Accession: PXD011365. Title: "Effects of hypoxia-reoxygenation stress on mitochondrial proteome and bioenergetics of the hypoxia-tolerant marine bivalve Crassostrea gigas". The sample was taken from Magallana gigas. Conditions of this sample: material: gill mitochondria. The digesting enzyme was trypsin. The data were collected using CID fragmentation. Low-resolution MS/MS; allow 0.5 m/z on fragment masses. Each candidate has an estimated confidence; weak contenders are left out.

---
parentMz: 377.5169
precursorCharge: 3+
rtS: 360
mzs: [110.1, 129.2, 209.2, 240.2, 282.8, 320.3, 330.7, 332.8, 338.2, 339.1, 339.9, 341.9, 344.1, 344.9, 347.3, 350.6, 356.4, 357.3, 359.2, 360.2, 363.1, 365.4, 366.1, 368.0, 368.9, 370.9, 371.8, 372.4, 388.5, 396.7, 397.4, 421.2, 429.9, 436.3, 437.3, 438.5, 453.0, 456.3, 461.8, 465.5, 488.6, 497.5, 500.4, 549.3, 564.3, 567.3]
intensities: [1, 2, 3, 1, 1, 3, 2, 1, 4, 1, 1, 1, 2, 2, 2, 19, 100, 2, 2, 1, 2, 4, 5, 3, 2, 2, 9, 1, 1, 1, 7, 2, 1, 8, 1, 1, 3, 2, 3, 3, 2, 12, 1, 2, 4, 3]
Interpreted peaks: 209.2 (b2) | 320.3 (b3-H2O) | 338.2 (b3) | 371.8 (prec-H2O^3) | 397.4 (y6^2) | 436.3 (y3) | 437.3 (y3 isotope) | 461.8 (y7^2) | 497.5 (y8^2) | 564.3 (y4) | 567.3 (b5)
First choice: HAETQKNM[+15.9949]R
Conf.: firm, 99%
Other possibilities: none
Theoretical neutral mass: 1129.5298 Da
Precursor error: -0.9 ppm
Matched intensity: 24%
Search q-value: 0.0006
Observed mass: 1129.529 Da
Residues whose order the peaks leave open: T4-Q5, N7-R9